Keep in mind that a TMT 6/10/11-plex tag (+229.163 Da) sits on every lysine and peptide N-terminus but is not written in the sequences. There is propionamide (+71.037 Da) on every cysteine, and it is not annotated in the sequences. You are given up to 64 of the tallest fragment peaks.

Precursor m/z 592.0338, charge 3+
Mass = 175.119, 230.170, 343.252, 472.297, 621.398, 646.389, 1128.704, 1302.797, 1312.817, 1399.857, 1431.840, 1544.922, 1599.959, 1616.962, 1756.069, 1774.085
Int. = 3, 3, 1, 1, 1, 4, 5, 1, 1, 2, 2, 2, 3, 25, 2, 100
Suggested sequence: LEALKDLASLSR
Confidence: 99%
Monoisotopic mass: 1773.0766 Da
Mass error: +1.7 ppm
Intensity explained: 81%
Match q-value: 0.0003
Peak labels: 175.119 -> y1, 230.170 -> cleaved tag, 343.252 -> b1, 472.297 -> b2, 621.398 -> b7^2, 646.389 -> y6, 1128.704 -> b6, 1302.797 -> y10, 1312.817 -> b8, 1399.857 -> b9, 1431.840 -> y11, 1599.959 -> b11, 1774.085 -> parent

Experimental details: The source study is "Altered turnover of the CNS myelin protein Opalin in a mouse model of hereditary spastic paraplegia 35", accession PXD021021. Sample: Mus musculus. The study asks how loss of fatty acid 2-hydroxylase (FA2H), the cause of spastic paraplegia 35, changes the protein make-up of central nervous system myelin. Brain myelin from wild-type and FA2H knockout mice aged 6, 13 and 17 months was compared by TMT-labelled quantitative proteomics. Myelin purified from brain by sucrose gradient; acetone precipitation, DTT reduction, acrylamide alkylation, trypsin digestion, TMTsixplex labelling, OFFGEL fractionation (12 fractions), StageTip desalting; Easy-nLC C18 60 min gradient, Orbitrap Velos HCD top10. Recorded for this sample: material: brain myelin; mixed conditions: wild type and FA2H knockout at 6, 13 and 17 months. Digested with trypsin. The instrument was LTQ Orbitrap Velos. Fragment peaks have been charge-reduced to 1+ wherever their charge could be determined.